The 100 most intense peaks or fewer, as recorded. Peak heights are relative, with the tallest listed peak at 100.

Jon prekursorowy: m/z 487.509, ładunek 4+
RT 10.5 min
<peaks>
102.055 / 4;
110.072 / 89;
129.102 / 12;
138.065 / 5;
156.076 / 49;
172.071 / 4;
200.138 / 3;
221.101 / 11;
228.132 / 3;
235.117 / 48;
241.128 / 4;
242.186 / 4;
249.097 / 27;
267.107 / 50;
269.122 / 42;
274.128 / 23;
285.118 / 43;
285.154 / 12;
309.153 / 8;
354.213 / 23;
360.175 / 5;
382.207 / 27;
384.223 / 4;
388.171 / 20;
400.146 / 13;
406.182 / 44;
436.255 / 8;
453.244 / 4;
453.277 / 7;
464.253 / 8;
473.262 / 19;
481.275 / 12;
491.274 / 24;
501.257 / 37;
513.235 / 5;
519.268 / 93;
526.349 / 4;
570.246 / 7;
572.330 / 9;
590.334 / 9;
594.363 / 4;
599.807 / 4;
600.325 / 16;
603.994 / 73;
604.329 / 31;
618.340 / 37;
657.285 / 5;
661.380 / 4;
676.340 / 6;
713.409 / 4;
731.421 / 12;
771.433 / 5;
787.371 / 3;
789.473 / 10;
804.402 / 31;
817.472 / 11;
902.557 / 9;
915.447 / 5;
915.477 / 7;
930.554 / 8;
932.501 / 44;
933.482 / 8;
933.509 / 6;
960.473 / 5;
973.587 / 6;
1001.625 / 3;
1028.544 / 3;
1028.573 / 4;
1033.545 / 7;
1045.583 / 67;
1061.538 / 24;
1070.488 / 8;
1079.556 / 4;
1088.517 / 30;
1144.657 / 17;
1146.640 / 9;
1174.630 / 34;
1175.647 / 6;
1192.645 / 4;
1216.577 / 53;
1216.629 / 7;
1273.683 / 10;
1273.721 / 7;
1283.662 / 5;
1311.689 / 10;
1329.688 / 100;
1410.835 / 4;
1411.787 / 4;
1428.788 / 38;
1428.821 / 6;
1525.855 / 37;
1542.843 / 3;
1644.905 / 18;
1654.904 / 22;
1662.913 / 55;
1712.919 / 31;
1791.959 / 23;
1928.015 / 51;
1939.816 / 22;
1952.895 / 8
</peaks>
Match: HPGNLVIKQRFSGIDEH
Est. probability: 99%
Next best: -
Modified residues: none | Monoisotopic mass: 1946.0122 Da | Matched intensity: 63% | Taxon: Homo sapiens | Precursor neutral mass: 1946.007 Da | Order not fixed by the main ion series: G3-N4
What each peak is: 102.055 -> Imm-E, 110.072 -> Imm-H, 138.065 -> y1-H2O, 156.076 -> y1, 172.071 -> int. GN, 200.138 -> int. NL-CO, 228.132 -> int. NL, 235.117 -> b2, 242.186 -> int. IK, 267.107 -> y2-H2O, 269.122 -> int. PGN, 274.128 -> b3-H2O, 285.118 -> y2, 285.154 -> int. GNL, 382.207 -> int. PGNL, 384.223 -> int. GNLV, 388.171 -> b4-H2O, 400.146 -> y3, 406.182 -> b4, 453.244 -> y16++++, 481.275 -> int. PGNLV, 491.274 -> a5, 501.257 -> b5-H2O, 513.235 -> y4, 519.268 -> b5, 526.349 -> int. IKQR, 570.246 -> y5, 572.330 -> b10++, 590.334 -> a6, 594.363 -> int. PGNLVI, 599.807 -> y10-H2O++, 600.325 -> b6-H2O, 603.994 -> y16+++, 604.329 -> y16+++ M+1, 618.340 -> b6, 657.285 -> y6, 713.409 -> b7-H2O, 731.421 -> b7, 771.433 -> y13++, 960.473 -> y8, 1070.488 -> y9-H2O, 1088.517 -> y9, 1216.629 -> y10, 1273.721 -> b11-NH3, 1311.689 -> y11-H2O, 1329.688 -> y11, 1428.788 -> y12, 1644.905 -> b15-H2O, 1662.913 -> b15, 1712.919 -> y15, 1791.959 -> b16

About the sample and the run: Sample: Homo sapiens. The sample: run type: fraction series; strain: IHW09060; material: HLA-homozygous B lymphoblastoid cells; medium: RPMI with 15% fetal bovine serum and sodium pyruvate; extract: HLA-DQ-bound peptides (SPVL3 antibody affinity eluate); fraction: RP-HPLC fraction 19. Which protease was used? None; the peptides were measured undigested. The peptides were measured on TripleTOF 5600.